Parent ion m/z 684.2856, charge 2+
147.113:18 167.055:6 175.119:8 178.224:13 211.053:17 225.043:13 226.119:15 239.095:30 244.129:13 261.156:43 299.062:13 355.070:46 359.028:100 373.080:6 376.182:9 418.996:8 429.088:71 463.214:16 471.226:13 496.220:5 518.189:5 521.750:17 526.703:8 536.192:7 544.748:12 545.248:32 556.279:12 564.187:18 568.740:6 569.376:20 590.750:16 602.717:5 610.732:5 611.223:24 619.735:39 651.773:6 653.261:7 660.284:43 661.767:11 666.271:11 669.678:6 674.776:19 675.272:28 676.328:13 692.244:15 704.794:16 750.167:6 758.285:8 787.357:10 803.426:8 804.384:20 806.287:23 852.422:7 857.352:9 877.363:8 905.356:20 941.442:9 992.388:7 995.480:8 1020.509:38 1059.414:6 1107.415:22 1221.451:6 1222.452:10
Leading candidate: MGDTHQNVSDNK plus a sodium ion in place of a proton (+21.982 Da), site not determined
Probability correct: 90%
Other contenders: none in contention
Precursor neutral mass: 1366.557 Da
Peak assignments: y1 147.11, y2 261.16, y3 376.18, y4 463.21, y6 676.33, y7 804.38, y8 941.44, y8^2 471.23, y9^2 521.75, b5 564.19, b6 692.24, b7 806.29, b8 905.36, b9 992.39, b10 1107.42, b11 1221.45, y2-NH3 244.13, y7-NH3 787.36, b11-NH3^2 602.72, a5 536.19, a8 877.36

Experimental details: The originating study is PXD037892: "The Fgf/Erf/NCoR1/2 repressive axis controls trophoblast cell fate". Source organism: Mus musculus. Recorded for this sample: strain: TSGFP trophoblast stem cell line; material: trophoblast stem cells; genotype: Tbl1x-3xFlag overexpression; treatment: PD0325901; dose: 3 µM; extract: anti-FLAG co-immunoprecipitation of nuclear extract, on-bead digest; method: Orbitrap Fusion Lumos. Proteolysis was carried out with trypsin. Method used for fragmentation: HCD.